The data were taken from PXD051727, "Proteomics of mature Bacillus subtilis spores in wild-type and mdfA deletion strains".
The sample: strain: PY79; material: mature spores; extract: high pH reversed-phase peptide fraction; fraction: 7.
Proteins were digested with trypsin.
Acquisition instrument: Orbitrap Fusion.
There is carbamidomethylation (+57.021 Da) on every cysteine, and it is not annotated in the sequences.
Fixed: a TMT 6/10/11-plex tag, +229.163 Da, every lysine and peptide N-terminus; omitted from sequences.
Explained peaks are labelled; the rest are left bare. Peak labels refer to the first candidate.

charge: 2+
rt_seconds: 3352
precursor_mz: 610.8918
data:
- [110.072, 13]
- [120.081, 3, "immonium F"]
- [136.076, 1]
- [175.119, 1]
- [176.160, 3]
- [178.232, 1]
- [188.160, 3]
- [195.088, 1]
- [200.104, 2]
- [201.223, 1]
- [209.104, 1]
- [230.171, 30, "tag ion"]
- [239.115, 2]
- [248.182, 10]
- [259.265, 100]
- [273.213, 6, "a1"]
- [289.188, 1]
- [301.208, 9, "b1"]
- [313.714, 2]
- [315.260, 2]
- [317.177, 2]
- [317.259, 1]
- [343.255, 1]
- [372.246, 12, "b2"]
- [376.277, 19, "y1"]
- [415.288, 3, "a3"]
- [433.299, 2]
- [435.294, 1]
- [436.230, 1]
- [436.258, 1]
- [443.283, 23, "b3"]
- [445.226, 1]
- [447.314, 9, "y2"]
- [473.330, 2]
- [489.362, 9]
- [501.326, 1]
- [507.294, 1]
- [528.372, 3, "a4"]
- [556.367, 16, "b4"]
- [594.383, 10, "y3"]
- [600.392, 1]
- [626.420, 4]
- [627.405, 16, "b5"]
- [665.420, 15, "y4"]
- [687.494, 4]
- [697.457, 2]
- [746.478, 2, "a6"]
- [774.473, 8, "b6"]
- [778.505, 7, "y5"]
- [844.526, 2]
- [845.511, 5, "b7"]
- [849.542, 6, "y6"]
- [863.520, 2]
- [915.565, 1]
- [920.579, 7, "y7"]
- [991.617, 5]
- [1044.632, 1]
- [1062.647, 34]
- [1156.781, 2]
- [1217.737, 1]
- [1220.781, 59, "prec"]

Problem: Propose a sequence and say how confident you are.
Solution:
1. AAAIAFAK	0.99

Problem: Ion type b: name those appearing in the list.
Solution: b1, b2, b3, b4, b5, b6 and b7.

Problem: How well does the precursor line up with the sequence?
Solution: Taking 610.8920 as the calculated m/z, the error equals -0.3 ppm.